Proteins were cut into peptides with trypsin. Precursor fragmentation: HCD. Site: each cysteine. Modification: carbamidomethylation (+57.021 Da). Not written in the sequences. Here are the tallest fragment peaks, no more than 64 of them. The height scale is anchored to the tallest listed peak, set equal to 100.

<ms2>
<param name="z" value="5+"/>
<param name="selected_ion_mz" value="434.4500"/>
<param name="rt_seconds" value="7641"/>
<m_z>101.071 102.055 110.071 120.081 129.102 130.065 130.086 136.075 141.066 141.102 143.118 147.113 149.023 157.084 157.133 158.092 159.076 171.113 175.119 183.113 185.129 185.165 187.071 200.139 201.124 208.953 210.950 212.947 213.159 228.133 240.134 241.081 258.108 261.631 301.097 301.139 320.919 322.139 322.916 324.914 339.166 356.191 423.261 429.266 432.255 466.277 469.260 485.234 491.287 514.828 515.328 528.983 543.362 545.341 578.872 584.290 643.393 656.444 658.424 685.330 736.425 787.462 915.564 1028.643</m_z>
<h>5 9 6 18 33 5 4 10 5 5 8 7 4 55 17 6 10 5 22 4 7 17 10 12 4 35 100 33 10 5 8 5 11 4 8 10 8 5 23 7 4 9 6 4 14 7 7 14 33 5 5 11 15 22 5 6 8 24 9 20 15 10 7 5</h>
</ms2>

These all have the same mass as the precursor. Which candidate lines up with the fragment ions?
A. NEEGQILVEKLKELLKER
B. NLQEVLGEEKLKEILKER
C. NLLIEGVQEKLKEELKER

Answer: B
The matched b and y ions number 11 for A, 17 for B and 4 for C.

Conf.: high, 99%
Interpreted peaks:
mz,ion
491.287,y12+++
545.341,y4
175.119,y1
736.425,y12++
485.234,b4
432.255,y3
200.139,a2
528.983,y13+++
787.462,y6
658.424,y5
356.191,b3
102.055,imm E
643.393,y10++
915.564,y7
158.092,y1-NH3
578.872,y9++
1028.643,y8
101.071,imm Q
228.133,b2
515.328,y8++ M+1
514.828,y8++
339.166,b3-NH3
429.266,y10+++